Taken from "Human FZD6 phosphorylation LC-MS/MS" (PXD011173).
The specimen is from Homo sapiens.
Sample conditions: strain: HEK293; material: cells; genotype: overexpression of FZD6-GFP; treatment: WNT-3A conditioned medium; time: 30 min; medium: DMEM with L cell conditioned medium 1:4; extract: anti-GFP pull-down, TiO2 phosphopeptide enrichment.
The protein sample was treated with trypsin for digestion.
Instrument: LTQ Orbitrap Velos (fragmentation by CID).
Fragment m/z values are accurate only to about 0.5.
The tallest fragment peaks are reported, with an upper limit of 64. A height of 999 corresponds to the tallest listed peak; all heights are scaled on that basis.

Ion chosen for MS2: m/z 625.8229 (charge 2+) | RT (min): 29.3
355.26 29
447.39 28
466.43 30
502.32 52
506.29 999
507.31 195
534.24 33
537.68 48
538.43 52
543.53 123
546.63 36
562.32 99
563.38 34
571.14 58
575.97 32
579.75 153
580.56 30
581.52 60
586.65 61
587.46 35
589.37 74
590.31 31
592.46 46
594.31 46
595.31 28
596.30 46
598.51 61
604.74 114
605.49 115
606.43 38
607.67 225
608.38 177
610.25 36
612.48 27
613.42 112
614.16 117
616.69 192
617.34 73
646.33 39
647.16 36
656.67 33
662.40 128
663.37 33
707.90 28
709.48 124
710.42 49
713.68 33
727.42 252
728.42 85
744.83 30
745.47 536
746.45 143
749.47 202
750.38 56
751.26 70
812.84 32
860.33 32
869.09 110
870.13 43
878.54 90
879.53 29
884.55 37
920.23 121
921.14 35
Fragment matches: b4-H2O at 355.26, b5 at 502.32, y4 at 506.29, y4 iso1 at 507.31, b11++ at 543.53, b6 at 589.37, b6 iso1 at 590.31, y5 at 605.49, y5 iso1 at 606.43, parent-H2O++ at 616.69, b7 at 646.33, y6 at 662.40, y6 iso1 at 663.37, b8-H2O at 727.42, b8-H2O iso1 at 728.42, b8 at 745.47, b8 iso1 at 746.45, y7 at 749.47, y7 iso1 at 750.38, y8 at 878.54, y8 iso1 at 879.53
Leading candidate: ASTLESGVPSRF
Confidence: firm
Other possibilities: none found
Monoisotopic mass: 1249.6303 Da; Cleavages seen: 6 of 11; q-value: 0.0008; Observed mass: 1249.631 Da; Termini: one end was not made by the enzyme; Stretches of unproven order: A1-L4, P9-R11